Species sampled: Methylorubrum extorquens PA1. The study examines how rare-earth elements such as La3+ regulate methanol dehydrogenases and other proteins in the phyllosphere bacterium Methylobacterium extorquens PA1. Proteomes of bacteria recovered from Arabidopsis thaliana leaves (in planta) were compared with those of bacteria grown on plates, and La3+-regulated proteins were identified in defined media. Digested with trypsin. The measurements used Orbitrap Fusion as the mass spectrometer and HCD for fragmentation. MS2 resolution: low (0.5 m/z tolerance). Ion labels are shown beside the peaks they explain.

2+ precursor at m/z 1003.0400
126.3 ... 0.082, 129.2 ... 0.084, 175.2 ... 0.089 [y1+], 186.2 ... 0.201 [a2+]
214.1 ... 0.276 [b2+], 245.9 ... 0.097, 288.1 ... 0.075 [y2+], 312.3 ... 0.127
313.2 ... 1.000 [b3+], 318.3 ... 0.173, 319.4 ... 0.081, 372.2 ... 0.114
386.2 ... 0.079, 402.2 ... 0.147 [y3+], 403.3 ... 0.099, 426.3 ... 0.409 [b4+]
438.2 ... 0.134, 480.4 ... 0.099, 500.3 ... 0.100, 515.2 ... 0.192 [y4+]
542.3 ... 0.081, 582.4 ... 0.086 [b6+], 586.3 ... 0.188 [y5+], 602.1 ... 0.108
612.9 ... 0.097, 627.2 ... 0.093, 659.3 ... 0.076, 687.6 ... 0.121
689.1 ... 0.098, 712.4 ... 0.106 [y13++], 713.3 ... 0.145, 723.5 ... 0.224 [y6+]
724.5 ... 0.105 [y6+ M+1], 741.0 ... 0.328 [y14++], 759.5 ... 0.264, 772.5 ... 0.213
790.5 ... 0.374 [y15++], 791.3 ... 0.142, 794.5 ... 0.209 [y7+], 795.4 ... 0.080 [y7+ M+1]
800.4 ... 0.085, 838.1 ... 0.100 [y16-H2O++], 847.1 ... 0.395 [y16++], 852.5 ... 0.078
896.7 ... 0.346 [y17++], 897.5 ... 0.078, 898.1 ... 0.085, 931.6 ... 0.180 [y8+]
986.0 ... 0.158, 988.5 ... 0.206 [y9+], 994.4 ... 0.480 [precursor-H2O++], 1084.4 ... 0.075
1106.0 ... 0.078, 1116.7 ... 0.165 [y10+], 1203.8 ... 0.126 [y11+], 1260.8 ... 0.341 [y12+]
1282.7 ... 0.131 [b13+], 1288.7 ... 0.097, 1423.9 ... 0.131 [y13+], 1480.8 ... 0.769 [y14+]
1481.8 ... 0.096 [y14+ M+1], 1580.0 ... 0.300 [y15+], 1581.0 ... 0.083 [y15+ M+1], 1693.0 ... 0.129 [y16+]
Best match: NVVIVGYGSQGHAHALNLR - 0.99
PTMs: none
Chemical formula: C88H141N29O25
Theoretical neutral mass: 2004.0653 Da
Precursor error: +0.1 ppm
Source protein: Ketol-acid reductoisomerase (NADP(+)) (ilvC, A9VZF3)
Taxon: Methylorubrum extorquens
Neutral mass: 2004.065 Da